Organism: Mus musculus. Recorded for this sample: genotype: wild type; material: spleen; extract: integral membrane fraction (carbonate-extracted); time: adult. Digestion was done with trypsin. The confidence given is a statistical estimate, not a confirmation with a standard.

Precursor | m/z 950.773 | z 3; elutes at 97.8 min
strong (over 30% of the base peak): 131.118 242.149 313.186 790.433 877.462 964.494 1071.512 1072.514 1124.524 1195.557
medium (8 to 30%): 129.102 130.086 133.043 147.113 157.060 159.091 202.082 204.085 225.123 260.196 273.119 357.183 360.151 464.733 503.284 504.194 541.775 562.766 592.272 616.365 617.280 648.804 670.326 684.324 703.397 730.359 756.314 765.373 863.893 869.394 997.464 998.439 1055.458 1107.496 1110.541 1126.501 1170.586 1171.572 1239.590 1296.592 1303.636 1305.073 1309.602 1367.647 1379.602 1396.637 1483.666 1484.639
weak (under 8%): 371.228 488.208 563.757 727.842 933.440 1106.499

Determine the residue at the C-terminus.
Lysine (K).

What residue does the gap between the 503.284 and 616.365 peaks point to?
The difference is 113.081, which corresponds to leucine or isoleucine (L/I), residue mass 113.084.

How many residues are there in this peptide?
Length: 26 residues.

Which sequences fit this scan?
LQAWVM[Oxidation]HDIEGASSNAC[Carbamidomethyl]SSSSLNELK, 0.99

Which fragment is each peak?
y(1)-H2O 129.10
y(1)-NH3 130.09
imm(C(cam)) 133.04
y(1) 147.11
imm(W) 159.09
internal-SN 202.08
b(2)-NH3 225.12
b(2) 242.15
y(2) 260.20
internal-SNA 273.12
b(3) 313.19
internal-ASSN 360.15
y(3)-H2O 371.23
y(4) 503.28
y(10)++ 562.77
y(5) 616.37
b(11)++ 648.80
b(12)++ 684.32
y(6) 703.40
b(13)++ 727.84
y(7) 790.43
b(16)++ 863.89
y(8) 877.46
y(9) 964.49
b(8) 997.46
y(10)-H2O 1106.50
y(10)-NH3 1107.50
b(9) 1110.54
y(10) 1124.52
y(11) 1195.56
b(10) 1239.59
b(11) 1296.59
b(12)-CH4SO 1303.64
y(24)++ 1305.07
y(12) 1309.60
b(12) 1367.65
y(13)-NH3 1379.60
y(13) 1396.64
y(14) 1483.67